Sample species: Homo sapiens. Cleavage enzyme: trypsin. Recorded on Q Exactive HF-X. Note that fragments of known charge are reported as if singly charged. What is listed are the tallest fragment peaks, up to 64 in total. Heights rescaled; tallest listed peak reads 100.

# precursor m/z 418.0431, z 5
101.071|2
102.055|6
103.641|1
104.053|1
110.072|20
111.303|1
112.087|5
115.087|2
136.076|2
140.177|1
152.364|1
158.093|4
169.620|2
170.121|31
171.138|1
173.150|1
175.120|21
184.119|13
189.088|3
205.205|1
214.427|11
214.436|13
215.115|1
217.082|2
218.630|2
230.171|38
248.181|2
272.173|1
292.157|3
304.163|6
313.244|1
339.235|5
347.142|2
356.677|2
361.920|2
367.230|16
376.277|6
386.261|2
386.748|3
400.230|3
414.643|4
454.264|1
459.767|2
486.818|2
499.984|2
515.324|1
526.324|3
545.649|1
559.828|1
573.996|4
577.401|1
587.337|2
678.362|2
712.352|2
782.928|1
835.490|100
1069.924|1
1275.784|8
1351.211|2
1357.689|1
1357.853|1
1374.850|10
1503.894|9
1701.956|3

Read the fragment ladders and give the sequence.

The precursor ion at m/z 418.0431 carries charge 5+, so its neutral mass is 2085.179 Da.

From a start of water plus a proton (19.018), the y ions read from the C-terminal end:
y1 175.120: +156.102 = R
y2 304.163: +129.043 = E
y(n) 1275.784: +971.621 = an open gap
y(n) 1374.850: +99.066 = V
y(n) 1503.894: +129.044 = E
Gap between the last y ion and the whole peptide (MH+): 582.29 = an open gap

b ladder as read from the N-terminus, with a proton (1.007) as the base:
b1 367.230: +366.223 = H with the terminal +229.16
b2 454.264: +87.034 = S
b4 712.352: +258.088 = maybe E + E

b 454.264 plus y 1503.894 differs from the neutral mass plus two protons by 129.04 = E

From these steps alone: (tmt)-HSEEV[gap 971.621]ER.

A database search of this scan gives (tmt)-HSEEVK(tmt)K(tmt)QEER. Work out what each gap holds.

The gap of 971.621 is K(tmt)K(tmt)QE, calculated 971.617.
Whole peptide: calculated 2085.179 Da, measured 2085.179.

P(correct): 0.99
Fragment assignments:
y1: 175.120
y2: 304.163
y5 2+: 459.767
y6: 1275.784
y7: 1374.850
y8: 1503.894
y10 3+: 573.996
b1: 367.230
b1 2+: 184.119
b2: 454.264
b3 2+: 292.157
b4: 712.352
b4 2+: 356.677
y1-NH3: 158.093
y10-H2O: 1701.956
b2-H2O 2+: 218.630
a1: 339.235
p-NH3 5+: 414.643
imm. Q: 101.071
imm. E: 102.055
imm. H: 110.072
imm. R-NH3: 112.087
tag ion: 230.171